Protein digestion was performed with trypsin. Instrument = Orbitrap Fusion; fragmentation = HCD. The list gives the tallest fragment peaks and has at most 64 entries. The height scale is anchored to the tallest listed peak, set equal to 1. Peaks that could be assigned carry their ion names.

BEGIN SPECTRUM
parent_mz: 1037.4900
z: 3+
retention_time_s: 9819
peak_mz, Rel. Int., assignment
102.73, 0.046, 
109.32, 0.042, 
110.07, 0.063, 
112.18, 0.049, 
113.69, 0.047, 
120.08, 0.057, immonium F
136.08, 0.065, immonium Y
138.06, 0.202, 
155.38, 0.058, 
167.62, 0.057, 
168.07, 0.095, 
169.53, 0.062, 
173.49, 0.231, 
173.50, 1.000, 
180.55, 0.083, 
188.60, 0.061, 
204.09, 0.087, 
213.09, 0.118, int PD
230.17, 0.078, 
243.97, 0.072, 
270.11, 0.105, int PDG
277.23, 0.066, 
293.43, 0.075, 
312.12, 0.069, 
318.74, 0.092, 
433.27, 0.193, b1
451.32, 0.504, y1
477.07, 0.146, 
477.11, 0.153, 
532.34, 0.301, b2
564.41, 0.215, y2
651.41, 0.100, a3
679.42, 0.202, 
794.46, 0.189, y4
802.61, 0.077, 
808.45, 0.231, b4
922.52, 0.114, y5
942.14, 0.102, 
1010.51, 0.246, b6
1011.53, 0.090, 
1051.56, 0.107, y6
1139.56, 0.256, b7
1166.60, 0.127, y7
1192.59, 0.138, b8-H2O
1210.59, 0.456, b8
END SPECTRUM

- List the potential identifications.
  (tmtpro)-QVFESDEAPDGSSYQDEQDDLK(tmtpro) 0.99

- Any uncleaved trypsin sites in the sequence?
  No missed cleavages.

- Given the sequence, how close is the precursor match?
  Calculated m/z 1037.4905 implies an error of -0.5 ppm.

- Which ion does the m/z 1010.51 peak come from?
  At m/z 1010.51: b6, corresponding to the first 6 residues (QVFESD), charge 1+.